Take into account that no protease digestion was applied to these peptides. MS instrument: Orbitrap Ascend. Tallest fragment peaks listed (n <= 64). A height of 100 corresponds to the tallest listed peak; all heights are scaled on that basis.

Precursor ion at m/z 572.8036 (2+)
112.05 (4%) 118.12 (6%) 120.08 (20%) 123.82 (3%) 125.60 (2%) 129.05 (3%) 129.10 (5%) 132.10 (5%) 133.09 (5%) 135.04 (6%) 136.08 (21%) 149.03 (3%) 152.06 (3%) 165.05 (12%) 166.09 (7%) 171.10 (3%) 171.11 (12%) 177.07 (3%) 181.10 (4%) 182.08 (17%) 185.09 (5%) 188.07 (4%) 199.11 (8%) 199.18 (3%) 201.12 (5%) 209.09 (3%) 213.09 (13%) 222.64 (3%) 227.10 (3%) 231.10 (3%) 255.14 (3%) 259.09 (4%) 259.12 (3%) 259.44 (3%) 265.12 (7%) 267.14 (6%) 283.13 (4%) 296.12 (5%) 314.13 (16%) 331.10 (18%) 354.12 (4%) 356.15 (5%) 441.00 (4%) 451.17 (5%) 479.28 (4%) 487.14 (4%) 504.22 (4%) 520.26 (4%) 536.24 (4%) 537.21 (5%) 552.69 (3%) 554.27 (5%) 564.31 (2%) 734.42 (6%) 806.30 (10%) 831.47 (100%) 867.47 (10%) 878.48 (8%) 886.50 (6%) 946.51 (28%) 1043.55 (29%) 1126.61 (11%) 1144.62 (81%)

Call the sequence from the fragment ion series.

The neutral mass is 1143.593 Da for the 2+ precursor at m/z 572.8036.

y ladder as read from the C-terminus, with water plus a proton (19.018) as the base:
y1 166.09: +147.07 = F
y2 267.14: +101.05 = T
y ion 734.42: +467.28 = a gap, not read here
y ion 831.47: +97.05 = P
y ion 946.51: +115.04 = D
y ion 1043.55: +97.04 = P
Last y ion to MH+: 101.05 = T

b ions read from the N-terminal end; the starting point is a proton (1.007):
b2 199.11: +198.10 = possibly P + T
b3 314.13: +115.02 = D
b ion 878.48: +564.35 = a gap, not read here
What is left from the last b ion to MH+ less water: 248.11 = possibly F + T

Together the steps give TPDP[467.28 Da]TF, with each open stretch written as its mass.

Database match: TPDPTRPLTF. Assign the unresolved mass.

467.28 = TRPL (calculated 467.286)
Calculated mass 1143.592 Da; observed 1143.593 Da.

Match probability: 0.99
Peak identities: {"166.09": "y(1)", "267.14": "y(2)", "734.42": "y(6)", "831.47": "y(7)", "946.51": "y(8)", "1043.55": "y(9)", "199.11": "b(2)", "314.13": "b(3)", "878.48": "b(8)", "181.10": "b(2)-H2O", "296.12": "b(3)-H2O", "171.11": "a(2)", "185.09": "PD-CO internal", "213.09": "PD internal", "120.08": "imm(F)"}